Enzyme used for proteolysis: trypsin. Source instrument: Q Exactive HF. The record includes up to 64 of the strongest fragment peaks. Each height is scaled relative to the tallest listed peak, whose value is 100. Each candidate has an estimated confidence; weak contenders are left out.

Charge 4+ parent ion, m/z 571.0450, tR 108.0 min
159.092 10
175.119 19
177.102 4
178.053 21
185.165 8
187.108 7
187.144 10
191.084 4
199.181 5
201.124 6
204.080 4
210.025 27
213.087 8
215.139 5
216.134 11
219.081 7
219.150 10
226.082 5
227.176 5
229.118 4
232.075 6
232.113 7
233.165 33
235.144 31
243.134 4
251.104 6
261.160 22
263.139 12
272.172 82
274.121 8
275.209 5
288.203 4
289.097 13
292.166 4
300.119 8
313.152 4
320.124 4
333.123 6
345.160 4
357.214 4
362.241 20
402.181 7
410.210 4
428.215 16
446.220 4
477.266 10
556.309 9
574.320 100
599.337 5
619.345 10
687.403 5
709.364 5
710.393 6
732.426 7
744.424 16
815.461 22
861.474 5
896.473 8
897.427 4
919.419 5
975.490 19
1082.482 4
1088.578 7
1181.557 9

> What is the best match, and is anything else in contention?
VYKDLLENSMLC[Carbamidomethyl]AGIPDSKK
P(correct): 0.99
Other candidates: n/a

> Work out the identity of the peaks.
y5 574.320; a2 235.144; y8 815.461; y3 362.241; y9 975.490; y7 744.424; internal-PDSK 428.215; internal-C[Carbamidomethyl]AG 289.097; b2 263.139; b5 619.345; y4 477.266; y5-18 556.309; internal-PDS 300.119; y10 1088.578; internal-LC[Carbamidomethyl]AG 402.181; b6 732.426; internal-NSM 333.123; b7 861.474; y6 687.403; y2 275.209; internal-LC[Carbamidomethyl]A 345.160; internal-KDL 357.214

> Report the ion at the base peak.
The peak at m/z 574.320 is the ion y5, which here means the last 5 residues (PDSKK), charge 1+.

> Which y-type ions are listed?
y2, y3, y4, y5, y6, y7, y8, y9 and y10.